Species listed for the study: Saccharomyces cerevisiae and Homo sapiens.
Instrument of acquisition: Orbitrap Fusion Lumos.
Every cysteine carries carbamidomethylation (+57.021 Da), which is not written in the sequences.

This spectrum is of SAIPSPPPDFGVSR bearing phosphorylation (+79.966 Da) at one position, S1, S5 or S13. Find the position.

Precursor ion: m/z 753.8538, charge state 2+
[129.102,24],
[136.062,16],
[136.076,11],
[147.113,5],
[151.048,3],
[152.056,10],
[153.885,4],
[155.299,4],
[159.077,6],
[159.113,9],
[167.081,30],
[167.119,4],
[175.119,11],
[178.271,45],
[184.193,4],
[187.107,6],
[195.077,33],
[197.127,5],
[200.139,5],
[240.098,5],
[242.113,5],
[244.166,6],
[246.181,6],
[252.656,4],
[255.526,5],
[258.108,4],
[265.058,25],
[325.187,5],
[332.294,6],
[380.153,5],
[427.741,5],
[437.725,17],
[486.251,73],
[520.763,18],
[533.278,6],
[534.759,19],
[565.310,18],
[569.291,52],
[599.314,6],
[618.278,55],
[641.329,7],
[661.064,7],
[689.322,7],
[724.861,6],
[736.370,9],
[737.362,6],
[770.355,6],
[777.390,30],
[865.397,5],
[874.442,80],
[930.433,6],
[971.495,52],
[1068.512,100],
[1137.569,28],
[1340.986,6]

The modification is placed on S5, which gives SAIPS(ph)PPPDFGVSR. Ion(s) b2 at 159.077 and y11^2+ at 618.278: match for S5, no match for S1. For y9^2+ at 486.251, y8 at 874.442 and y9 at 971.495, S5 gives a match and placement on S13 gives none.

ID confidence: 0.99
Peak labels: 175.119 y1, 565.310 y5, 777.390 y7, 874.442 y8, 437.725 y8^2+, 971.495 y9, 486.251 y9^2+, 618.278 y11^2+, 159.077 b2, 520.763 y10-H3PO4^2+, 1137.569 y11-H3PO4, 569.291 y11-H3PO4^2+, 244.166 a3, 159.113 internal VS-CO, 187.107 internal VS, 265.058 internal PS(ph)